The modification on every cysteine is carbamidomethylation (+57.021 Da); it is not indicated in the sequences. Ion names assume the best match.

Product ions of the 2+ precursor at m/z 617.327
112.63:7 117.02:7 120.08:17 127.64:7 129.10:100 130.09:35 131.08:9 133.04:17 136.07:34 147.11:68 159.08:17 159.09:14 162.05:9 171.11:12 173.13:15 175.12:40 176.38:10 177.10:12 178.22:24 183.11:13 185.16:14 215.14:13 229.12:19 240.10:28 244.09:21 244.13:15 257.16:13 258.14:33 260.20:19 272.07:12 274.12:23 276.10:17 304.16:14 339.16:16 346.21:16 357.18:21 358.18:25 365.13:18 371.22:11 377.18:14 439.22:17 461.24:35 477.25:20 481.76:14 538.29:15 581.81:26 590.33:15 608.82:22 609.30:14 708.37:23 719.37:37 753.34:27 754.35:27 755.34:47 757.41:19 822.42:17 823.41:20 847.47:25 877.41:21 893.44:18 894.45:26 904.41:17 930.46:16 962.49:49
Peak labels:
147.11	y1
346.21	y3
477.25	y4
590.33	y5
719.37	y6
847.47	y7
962.49	y8
481.76	y8 2+
538.29	y9 2+
581.81	y10 2+
159.08	b2
258.14	b5 2+
757.41	b7
129.10	y1-H2O
130.09	y1-NH3
257.16	y2-H2O
131.08	a2
608.82	parent-NH3 2+
Best match: ASLDKELMAQK, confident
Mods: none; Chemical formula: C52H92N14O18S; Monoisotopic mass: 1232.6435 Da; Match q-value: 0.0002; Taxon: Homo sapiens; Measured neutral mass: 1232.639 Da

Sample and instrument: Organism(s): Homo sapiens. Sample details: material: retinal pigment epithelium, organelle-enriched fraction; clinical group: early AMD (Minnesota Grading System stage 2). Digestion enzyme: trypsin. MS instrument: Orbitrap Fusion Lumos.